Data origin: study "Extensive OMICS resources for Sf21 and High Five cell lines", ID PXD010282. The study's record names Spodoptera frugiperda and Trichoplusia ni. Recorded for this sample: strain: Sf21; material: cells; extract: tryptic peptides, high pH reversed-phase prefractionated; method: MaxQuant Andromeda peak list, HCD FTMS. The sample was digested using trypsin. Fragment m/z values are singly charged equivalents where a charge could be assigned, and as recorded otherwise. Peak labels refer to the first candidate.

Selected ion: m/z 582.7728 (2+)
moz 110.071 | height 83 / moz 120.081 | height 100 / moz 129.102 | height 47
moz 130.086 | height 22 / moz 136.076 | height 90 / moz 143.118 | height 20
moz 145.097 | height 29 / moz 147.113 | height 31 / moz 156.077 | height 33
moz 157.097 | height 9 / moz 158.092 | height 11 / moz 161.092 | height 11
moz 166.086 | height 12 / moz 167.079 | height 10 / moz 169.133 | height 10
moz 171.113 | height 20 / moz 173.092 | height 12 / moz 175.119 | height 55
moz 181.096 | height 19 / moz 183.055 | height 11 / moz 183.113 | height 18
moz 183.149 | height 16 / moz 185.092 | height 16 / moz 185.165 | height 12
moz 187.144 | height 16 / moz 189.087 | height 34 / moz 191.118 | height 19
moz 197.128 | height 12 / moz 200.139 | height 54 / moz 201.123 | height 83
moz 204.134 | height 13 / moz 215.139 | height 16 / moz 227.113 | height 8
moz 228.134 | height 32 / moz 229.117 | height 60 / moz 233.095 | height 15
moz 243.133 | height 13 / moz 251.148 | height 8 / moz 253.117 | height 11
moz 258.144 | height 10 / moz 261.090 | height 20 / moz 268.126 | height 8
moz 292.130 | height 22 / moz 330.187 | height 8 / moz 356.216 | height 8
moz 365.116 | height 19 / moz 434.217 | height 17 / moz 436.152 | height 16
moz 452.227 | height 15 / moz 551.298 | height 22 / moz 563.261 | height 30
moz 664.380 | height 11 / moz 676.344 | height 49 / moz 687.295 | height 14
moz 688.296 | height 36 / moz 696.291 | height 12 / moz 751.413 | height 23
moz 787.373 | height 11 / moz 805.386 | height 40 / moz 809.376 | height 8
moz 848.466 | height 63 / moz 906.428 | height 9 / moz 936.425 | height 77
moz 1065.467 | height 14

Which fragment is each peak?
y(1)-NH3 158.092
y(1) 175.119
a(2) 201.123
b(2) 229.117
y(3) 434.217
y(4) 563.261
y(5) 676.344
y(6)-H2O 787.373
y(6) 805.386
y(7) 936.425
y(8) 1065.467

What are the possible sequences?
VEMELEQMR, 99%